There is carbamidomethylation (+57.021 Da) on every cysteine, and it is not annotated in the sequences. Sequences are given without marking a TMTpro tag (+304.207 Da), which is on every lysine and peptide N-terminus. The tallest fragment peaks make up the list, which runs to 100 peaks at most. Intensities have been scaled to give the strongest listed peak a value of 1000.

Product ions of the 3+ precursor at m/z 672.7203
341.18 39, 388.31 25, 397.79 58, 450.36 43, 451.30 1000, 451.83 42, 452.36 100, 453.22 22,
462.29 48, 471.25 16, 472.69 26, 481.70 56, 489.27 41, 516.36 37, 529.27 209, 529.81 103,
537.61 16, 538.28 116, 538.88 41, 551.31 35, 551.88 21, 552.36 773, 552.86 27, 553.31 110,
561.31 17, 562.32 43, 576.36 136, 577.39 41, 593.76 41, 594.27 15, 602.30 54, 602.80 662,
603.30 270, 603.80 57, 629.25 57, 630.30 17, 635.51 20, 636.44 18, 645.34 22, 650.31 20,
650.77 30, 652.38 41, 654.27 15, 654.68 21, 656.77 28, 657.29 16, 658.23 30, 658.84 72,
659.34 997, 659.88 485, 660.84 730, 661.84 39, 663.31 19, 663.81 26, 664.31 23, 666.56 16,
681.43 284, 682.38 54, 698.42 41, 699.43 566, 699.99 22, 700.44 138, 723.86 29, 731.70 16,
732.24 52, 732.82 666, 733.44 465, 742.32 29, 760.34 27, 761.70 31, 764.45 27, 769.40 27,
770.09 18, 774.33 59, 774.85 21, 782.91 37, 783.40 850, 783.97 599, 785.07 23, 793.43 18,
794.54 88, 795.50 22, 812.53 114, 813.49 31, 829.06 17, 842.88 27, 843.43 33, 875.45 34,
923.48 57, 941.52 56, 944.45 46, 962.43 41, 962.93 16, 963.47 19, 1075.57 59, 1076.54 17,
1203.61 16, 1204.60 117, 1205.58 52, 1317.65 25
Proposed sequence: ALSPSDSLEIFTK, probability 0.99
Elemental formula: C79[13C]14H152N16[15N]4O28 | Theoretical neutral mass: 2015.1436 Da | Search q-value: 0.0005 | From protein: Nesprin-2 (SYNE2, Q8WXH0) | Location: 1770-1782 | Protein's organism: Homo sapiens | Measured neutral mass: 2015.139 Da
Fragment assignments:
- y1, 451.30
- b2, 489.27
- b8-H2O++, 529.27
- b8++, 538.28
- y2, 552.36
- b3, 576.36
- b3 isotope, 577.39
- b9++, 602.80
- b10++, 659.34
- y3-H2O, 681.43
- y3, 699.43
- b11++, 732.82
- y11++, 764.45
- b12++, 783.40
- y4-H2O, 794.54
- y4, 812.53
- y4 isotope, 813.49
- b6, 875.45
- y5, 941.52
- b7-H2O, 944.45
- b7, 962.43
- b8, 1075.57
- b8 isotope, 1076.54
- b9, 1204.60
- b9 isotope, 1205.58
- b10, 1317.65

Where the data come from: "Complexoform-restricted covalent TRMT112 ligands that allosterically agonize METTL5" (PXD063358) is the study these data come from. Derived from Homo sapiens. Protease: trypsin. Which fragmentation method? CID. Fragment m/z values are accurate only to about 0.5.